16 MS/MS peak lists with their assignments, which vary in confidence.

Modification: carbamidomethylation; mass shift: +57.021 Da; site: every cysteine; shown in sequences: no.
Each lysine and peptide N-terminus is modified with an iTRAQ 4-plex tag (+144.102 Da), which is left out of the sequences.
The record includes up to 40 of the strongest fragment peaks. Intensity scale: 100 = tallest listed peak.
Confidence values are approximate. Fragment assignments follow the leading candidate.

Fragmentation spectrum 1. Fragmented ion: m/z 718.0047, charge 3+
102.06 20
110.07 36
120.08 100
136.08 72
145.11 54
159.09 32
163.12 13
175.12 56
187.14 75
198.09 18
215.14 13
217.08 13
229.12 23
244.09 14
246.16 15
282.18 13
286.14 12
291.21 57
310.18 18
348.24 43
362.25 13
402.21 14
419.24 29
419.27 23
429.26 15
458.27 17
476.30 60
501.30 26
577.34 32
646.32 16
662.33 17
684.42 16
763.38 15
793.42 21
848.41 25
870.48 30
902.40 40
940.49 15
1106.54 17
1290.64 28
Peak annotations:
175.12 y(1) +R
419.24 y(3) +PF
662.33 y(5) +NE
848.41 y(6) +W
429.26 b(3) +NGL
902.40 b(8)
402.21 y(3)-NH3
244.09 GGE internal
102.06 imm E
120.08 imm F
159.09 imm W
145.11 tag ion
Best hit: NGLGGEDDAAGSLWNEPFR as its M+3 isotope
Match probability: 75%

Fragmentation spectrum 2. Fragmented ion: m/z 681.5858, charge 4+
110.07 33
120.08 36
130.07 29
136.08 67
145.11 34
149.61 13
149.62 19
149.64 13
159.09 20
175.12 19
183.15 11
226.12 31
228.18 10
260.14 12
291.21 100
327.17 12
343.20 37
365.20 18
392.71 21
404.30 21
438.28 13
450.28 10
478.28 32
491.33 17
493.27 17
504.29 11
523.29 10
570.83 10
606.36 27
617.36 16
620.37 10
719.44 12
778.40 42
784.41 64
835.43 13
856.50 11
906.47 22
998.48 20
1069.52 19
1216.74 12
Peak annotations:
291.21 y(1) +K
493.27 y(3) +SD
784.41 y(6) +PGH
392.71 y(6)²⁺
365.20 b(2) +GY
478.28 b(3) +I
778.40 b(5) +WN
998.48 b(7) +YG
1069.52 b(8) +A
450.28 a(3)
226.12 PQ internal
327.17 PQT internal
110.07 imm H
136.08 imm Y
159.09 imm W
145.11 tag ion
Best hit: GYIWNYGAIPQTWEDPGHSDK as its M+1 isotope
Match probability: 90%
Calculated mass: 2721.3067 Da
Cleavages seen: 8 of 20
Source protein: Inorganic pyrophosphatase (Ppa1, Q9D819)
Residues: 89-109
Order taken from the database: G1-Y2, W4-N5, Y6-G7, I9-D15, P16-H18, S19-D20

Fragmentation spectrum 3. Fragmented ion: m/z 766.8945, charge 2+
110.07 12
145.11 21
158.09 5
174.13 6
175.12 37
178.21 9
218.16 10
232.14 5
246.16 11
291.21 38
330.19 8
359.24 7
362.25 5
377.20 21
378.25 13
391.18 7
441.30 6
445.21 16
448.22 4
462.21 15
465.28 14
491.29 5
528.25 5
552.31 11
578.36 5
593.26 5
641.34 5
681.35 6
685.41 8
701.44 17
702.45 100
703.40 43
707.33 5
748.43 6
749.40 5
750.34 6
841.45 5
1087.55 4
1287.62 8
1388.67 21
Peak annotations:
291.21 y(1) +K
362.25 y(2) +A
232.14 b(1) +S
448.22 b(3) +SE
145.11 tag ion
Best hit: SSEGPPEEAAAAK as its M+1 isotope
Match probability: 50%
Alternatives: TESSSESYKAR [15%]
Different peptides fit this precursor.

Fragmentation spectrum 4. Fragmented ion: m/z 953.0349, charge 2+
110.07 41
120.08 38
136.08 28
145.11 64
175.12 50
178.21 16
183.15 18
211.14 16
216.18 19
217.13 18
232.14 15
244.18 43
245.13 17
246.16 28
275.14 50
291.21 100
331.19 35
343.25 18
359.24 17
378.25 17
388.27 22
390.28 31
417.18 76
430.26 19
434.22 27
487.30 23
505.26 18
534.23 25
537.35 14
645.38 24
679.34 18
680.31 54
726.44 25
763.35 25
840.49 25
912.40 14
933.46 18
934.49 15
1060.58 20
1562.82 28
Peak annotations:
175.12 y(1) +R
232.14 y(2) +G
840.49 y(8)
1060.58 y(10) +GY
1562.82 y(14)
244.18 b(1) +V
343.25 b(2) +V
216.18 a(1)
136.08 imm Y
145.11 tag ion
Best hit: VVPIYEGYPLPSITGR
Match probability: 80%

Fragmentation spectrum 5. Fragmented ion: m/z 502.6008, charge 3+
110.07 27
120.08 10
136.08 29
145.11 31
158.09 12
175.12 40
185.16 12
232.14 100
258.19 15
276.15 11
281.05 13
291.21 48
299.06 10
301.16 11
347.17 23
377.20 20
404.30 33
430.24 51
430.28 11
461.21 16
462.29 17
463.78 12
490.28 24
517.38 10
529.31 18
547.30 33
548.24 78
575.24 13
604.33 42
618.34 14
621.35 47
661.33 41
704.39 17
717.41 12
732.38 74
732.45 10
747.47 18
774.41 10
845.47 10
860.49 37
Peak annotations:
175.12 y(1) +R
232.14 y(2) +G
347.17 y(3) +N[Deamidated]
461.21 y(4) +N
548.24 y(5) +S
661.33 y(6) +L
774.41 y(7) +L
276.15 b(1) +M
377.20 b(2) +T
490.28 b(3) +L
547.30 b(4) +G
604.33 b(5) +G
732.38 b(6) +Q
845.47 b(7) +L
158.09 y(1)-NH3
462.29 a(3)
704.39 a(6)
145.11 tag ion
Best hit: MTLGGQLLSNN[Deamidated]GR
Match probability: 99%
Calculated mass: 1504.7790 Da
Cleavages seen: 12 of 12
Source protein: Bactericidal permeability-increasing protein (Bpi, Q67E05)
Residues: 304-316
Order taken from the database: none

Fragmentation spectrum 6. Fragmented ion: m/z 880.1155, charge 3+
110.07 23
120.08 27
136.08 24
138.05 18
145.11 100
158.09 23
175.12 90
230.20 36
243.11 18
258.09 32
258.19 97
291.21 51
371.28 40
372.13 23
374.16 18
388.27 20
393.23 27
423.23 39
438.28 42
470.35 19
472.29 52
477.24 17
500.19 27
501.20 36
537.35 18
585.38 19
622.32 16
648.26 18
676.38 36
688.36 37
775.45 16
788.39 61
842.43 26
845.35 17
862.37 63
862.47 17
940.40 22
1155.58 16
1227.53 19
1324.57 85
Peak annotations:
175.12 y(1) +R
477.24 y(5)
688.36 b(5)
842.43 b(7) +PG
158.09 y(1)-NH3
136.08 imm Y
145.11 tag ion
Best hit: VLGCNPGPMTLQGTNTYLVGTGSR as its M+1 isotope
Match probability: 60%

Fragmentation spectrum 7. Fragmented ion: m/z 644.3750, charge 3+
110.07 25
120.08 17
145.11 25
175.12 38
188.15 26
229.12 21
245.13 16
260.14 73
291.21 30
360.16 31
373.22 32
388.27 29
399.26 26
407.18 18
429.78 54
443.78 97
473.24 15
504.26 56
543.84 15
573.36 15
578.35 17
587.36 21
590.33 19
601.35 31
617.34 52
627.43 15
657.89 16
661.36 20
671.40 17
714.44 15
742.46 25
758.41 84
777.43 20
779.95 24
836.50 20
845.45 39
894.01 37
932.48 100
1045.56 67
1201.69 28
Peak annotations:
291.21 y(1) +K
777.43 b(5)
110.07 imm H
145.11 tag ion
Best hit: LLYNEVPVLGPYHK as its M+1 isotope
Match probability: 35%
Alternatives: DIVDWLAGNSRRLK [10%]
Different peptides fit this precursor.

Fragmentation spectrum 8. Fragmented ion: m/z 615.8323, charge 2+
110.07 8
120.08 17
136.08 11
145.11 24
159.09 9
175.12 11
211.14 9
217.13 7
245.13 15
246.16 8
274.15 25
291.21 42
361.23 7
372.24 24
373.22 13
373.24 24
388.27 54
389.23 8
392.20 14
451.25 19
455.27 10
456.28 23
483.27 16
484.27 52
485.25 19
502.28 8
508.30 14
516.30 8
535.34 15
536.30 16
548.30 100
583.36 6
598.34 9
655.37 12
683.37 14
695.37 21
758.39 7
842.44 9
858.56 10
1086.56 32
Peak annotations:
291.21 y(1) +K
451.25 y(2) +C
548.30 y(3) +P
695.37 y(4) +F
842.44 y(5) +F
389.23 b(2) +PF
536.30 b(3) +F
683.37 b(4) +F
361.23 a(2)
508.30 a(3)
655.37 a(4)
392.20 FFP internal
120.08 imm F
145.11 tag ion
Best hit: PFFFPCK
Match probability: 98%
Calculated mass: 1229.6511 Da
Cleavages seen: 5 of 6
Source protein: Piercer of microtubule wall 2 protein (Pierce2, V9GXK1)
Residues: 74-80
Order taken from the database: P1-F2

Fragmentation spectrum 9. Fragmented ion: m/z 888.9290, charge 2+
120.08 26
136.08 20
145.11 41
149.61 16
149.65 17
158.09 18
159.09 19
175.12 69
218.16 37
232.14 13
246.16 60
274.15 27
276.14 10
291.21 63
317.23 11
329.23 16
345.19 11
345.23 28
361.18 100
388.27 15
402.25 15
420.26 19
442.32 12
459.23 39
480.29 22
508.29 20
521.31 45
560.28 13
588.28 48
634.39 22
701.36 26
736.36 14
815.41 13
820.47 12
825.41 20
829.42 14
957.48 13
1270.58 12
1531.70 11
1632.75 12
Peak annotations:
175.12 y(1) +R
361.18 y(3) +GE
736.36 y(6) +FLD
1531.70 y(12)
246.16 b(1) +T
345.23 b(2) +V
508.29 b(3) +Y
158.09 y(1)-NH3
218.16 a(1)
317.23 a(2)
480.29 a(3)
276.14 FQ internal
120.08 imm F
136.08 imm Y
145.11 tag ion
Best hit: TVYFQEEFLDGER
Match probability: 99%
Calculated mass: 1775.8488 Da
Cleavages seen: 6 of 12
Source protein: Calreticulin-3 (Calr3, Q9D9Q6)
Residues: 20-32
Order taken from the database: F4-E7, F8-D10, G11-E12

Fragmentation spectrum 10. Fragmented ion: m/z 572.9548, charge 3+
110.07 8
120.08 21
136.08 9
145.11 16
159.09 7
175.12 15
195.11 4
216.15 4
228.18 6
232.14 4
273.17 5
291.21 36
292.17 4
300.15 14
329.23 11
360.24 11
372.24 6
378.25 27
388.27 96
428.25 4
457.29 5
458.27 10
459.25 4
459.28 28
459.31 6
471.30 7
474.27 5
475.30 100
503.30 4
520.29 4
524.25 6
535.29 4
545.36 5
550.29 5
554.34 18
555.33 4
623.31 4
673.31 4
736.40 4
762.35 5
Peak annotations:
175.12 y(1) +R
232.14 y(2) +G
524.25 y(4) +YE
623.31 y(5) +V
736.40 y(6) +L
762.35 b(6)
673.31 b(5)-H2O
120.08 imm F
136.08 imm Y
145.11 tag ion
Best hit: LDGCTAFALVYEGR as its M+1 isotope
Match probability: 80%

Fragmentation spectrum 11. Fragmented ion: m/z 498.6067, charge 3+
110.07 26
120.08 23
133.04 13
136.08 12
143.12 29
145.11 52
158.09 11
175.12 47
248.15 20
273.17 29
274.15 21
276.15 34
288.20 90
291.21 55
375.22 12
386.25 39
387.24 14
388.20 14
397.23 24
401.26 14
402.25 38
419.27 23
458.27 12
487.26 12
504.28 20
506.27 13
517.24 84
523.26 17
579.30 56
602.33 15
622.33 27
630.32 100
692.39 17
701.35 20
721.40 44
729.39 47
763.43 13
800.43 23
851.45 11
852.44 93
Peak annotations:
291.21 y(1) +K
419.27 y(2) +Q
579.30 y(3) +C
692.39 y(4) +L
763.43 y(5) +A
388.20 b(2) +NE
517.24 b(3) +E
630.32 b(4) +L
729.39 b(5) +V
800.43 b(6) +A
401.26 y(2)-H2O
402.25 y(2)-NH3
602.33 a(4)
133.04 imm C(cam)
145.11 tag ion
Best hit: NEELVALCQK as its M+2 isotope
Match probability: 99%
Calculated mass: 1490.8006 Da
Cleavages seen: 8 of 9
Source protein: Beta-defensin 15 (Defb15, Q8R2I5)
Residues: 40-49
Order taken from the database: N1-E2

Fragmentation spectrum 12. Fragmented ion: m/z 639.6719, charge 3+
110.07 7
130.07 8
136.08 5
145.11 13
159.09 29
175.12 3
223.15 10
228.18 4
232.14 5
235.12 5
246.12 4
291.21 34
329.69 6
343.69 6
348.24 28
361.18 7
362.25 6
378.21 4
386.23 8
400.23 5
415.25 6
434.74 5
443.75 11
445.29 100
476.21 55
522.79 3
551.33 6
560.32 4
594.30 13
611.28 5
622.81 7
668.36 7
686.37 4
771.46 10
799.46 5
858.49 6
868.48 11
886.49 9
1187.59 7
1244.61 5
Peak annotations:
291.21 y(1) +K
348.24 y(2) +G
445.29 y(3) +P
223.15 y(3)²⁺
560.32 y(4) +D
415.25 b(2) +NR
686.37 b(5) +PSS
343.69 b(5)²⁺
799.46 b(6) +I
400.23 b(6)²⁺
886.49 b(7) +S
443.75 b(7)²⁺
1187.59 b(9) +WD
594.30 b(9)²⁺
1244.61 b(10) +G
622.81 b(10)²⁺
668.36 b(5)-H2O
868.48 b(7)-H2O
434.74 b(7)-H2O²⁺
771.46 a(6)
858.49 a(7)
159.09 imm W
145.11 tag ion
Best hit: NRPSSISWDGLDPGK
Match probability: 99%
Calculated mass: 1915.9996 Da
Cleavages seen: 10 of 14
Source protein: Phosphatidylethanolamine-binding protein 1 (Pebp1, P70296)
Residues: 48-62
Order taken from the database: N1-R2, P3-S5, W8-D9

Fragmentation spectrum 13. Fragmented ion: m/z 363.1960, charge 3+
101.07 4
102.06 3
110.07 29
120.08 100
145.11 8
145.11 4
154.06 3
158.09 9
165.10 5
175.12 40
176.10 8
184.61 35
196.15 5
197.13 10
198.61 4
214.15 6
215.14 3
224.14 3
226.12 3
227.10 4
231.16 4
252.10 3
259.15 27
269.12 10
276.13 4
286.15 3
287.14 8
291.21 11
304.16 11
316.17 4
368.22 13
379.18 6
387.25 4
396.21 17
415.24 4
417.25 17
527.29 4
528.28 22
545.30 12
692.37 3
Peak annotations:
175.12 y(1) +R
304.16 y(2) +E
417.25 y(3) +I
545.30 y(4) +Q
692.37 y(5) +F
259.15 b(1) +N
396.21 b(2) +H
198.61 b(2)²⁺
158.09 y(1)-NH3
286.15 y(2)-H2O
287.14 y(2)-NH3
527.29 y(4)-H2O
528.28 y(4)-NH3
379.18 b(2)-NH3
231.16 a(1)
368.22 a(2)
276.13 FQ internal
101.07 imm Q
102.06 imm E
110.07 imm H
120.08 imm F
145.11 tag ion
Best hit: NHFQIER
Match probability: 99%
Calculated mass: 1086.5692 Da
Cleavages seen: 6 of 6
Order taken from the database: none

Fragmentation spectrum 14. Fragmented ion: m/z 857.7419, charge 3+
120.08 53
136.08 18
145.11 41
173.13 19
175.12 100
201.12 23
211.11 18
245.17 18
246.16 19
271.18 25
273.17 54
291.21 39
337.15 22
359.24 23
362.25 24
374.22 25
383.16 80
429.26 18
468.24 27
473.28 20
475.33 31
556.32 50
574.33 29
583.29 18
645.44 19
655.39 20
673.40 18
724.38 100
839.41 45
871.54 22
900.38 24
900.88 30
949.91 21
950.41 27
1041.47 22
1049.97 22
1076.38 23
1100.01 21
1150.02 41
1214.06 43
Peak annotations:
175.12 y(1) +R
724.38 y(6)
839.41 y(7) +D
900.38 y(16)²⁺
949.91 y(17)²⁺ +V
1049.97 y(19)²⁺ +TV
1150.02 y(21)²⁺ +TV
273.17 b(1) +Q
374.22 b(2) +T
473.28 b(3) +V
574.33 b(4) +T
673.40 b(5) +V
271.18 y(2)-NH3
556.32 b(4)-H2O
655.39 b(5)-H2O
245.17 a(1)
173.13 TV-CO internal
201.12 TV internal
120.08 imm F
145.11 tag ion
900.88 y(16)²⁺ iso1
950.41 y(17)²⁺ iso1
Best hit: QTVTVVPGGCFFASDDSFAMIR + a sodium ion in place of a proton (+21.982 Da) (site open)
Match probability: 40%

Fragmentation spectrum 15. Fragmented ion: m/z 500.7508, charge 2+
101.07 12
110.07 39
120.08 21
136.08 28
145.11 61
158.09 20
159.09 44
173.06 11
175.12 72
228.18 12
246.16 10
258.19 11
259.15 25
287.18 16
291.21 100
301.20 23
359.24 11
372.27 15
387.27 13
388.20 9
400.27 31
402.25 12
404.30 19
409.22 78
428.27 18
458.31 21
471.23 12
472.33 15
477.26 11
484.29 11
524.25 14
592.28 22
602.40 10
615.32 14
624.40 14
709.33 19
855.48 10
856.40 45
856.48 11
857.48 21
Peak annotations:
175.12 y(1) +R
409.22 y(3) +FS
524.25 y(4) +N[Deamidated]
709.33 y(6) +GQ
477.26 b(3) +FGQ
592.28 b(4) +N[Deamidated]
158.09 y(1)-NH3
101.07 imm Q
120.08 imm F
145.11 tag ion
Best hit: FGQN[Deamidated]FSR
Match probability: 98%
Calculated mass: 999.4896 Da
Cleavages seen: 4 of 6
Source protein: Ly6/PLAUR domain containing 10 (Lypd10, Q810N3)
Residues: 34-40
Order taken from the database: G2-Q3, F5-S6

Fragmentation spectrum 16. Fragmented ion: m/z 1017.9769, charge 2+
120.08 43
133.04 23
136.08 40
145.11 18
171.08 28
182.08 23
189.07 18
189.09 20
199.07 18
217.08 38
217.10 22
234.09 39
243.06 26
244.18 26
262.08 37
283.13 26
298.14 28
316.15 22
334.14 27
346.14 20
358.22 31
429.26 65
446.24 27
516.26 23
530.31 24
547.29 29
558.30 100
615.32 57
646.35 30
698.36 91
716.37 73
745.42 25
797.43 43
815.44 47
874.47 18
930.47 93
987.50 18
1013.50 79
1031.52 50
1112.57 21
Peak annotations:
182.08 y(1) +Y
283.13 y(2) +T
244.18 b(1) +V
358.22 b(2) +N
429.26 b(3) +A
558.30 b(4) +E
615.32 b(5) +G
716.37 b(6) +T
815.44 b(7) +V
930.47 b(8) +D
1031.52 b(9) +T
698.36 b(6)-H2O
797.43 b(7)-H2O
1013.50 b(9)-H2O
1112.57 b(10)-H2O
530.31 a(4)
189.09 DT-CO internal
199.07 DT-H2O internal
217.08 DT internal
234.09 CT-CO internal
262.08 CT internal
298.14 TVD-H2O internal
316.15 TVD internal
120.08 imm F
133.04 imm C(cam)
136.08 imm Y
145.11 tag ion
Best hit: VNAEGTVDTVFSEVCTY
Match probability: 99%
Calculated mass: 2033.9374 Da
Cleavages seen: 11 of 16
Source protein: Adenylate kinase isoenzyme 1 (Ak1, Q9R0Y5)
Residues: 173-189
Order taken from the database: V10-C15

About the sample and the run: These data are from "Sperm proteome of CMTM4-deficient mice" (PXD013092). The sample analysed here came from Mus musculus. Sample conditions: material: sperm; itraq mix: Cmtm4 knockout and wild type. The digestion used trypsin. The peptides were measured on Q Exactive.